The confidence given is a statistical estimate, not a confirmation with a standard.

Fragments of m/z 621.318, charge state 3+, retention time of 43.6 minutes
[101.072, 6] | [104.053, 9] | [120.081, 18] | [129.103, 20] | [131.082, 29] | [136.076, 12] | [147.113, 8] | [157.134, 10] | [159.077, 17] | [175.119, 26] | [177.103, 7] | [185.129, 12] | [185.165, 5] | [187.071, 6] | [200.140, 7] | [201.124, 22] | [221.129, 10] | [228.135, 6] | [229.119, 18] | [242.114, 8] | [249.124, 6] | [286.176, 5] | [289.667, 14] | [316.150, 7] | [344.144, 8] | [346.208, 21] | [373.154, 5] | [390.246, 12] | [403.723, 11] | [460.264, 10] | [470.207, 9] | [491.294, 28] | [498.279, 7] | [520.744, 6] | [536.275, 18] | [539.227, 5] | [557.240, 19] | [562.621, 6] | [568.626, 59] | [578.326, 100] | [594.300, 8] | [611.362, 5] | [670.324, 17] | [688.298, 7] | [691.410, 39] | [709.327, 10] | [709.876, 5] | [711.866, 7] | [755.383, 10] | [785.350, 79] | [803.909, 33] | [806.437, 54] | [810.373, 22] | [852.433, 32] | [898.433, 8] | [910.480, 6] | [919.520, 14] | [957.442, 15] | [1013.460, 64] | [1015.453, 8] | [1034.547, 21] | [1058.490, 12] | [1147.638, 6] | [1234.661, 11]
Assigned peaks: 175.119 y(1) +R | 390.246 y(3) +SK | 491.294 y(4) +T | 578.326 y(5) +S | 289.667 y(5) 2+ | 691.410 y(6) +I | 346.208 y(6) 2+ | 806.437 y(7) +D | 403.723 y(7) 2+ | 919.520 y(8) +I | 460.264 y(8) 2+ | 1034.547 y(9) +D | 1147.638 y(10) +I | 1234.661 y(11) +S | 711.866 y(13) 2+ +GM | 755.383 y(14) 2+ +S | 803.909 y(15) 2+ +P | 536.275 y(15) 3+ | 852.433 y(16) 2+ +P | 568.626 y(16) 3+ | 159.077 b(2) +SA | 131.082 a(2) | 228.135 a(3) | 201.124 internal SI | 229.119 internal ID | 242.114 internal PSG | 316.150 internal SID | 344.144 internal DID | 373.154 internal PSGM | 470.207 internal PPSGM | 557.240 internal PPSGMS | 104.053 M immonium
Proposed sequence: SAPPSGMSIDIDISTSKR [99%]
Mods: none | Elemental formula: C77H132N22O29S | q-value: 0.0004 | Precursor neutral mass: 1860.932 Da | Order not fixed by the main ion series: S1-A2, G6-M7, S16-K17

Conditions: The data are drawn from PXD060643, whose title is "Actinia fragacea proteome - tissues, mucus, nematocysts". Sample source (organism): Actinia fragacea. Sample details: extract: SDT buffer protein extract, trypsin digest. The protease used was trypsin. The spectra come from Q Exactive HF, and fragmentation was by HCD.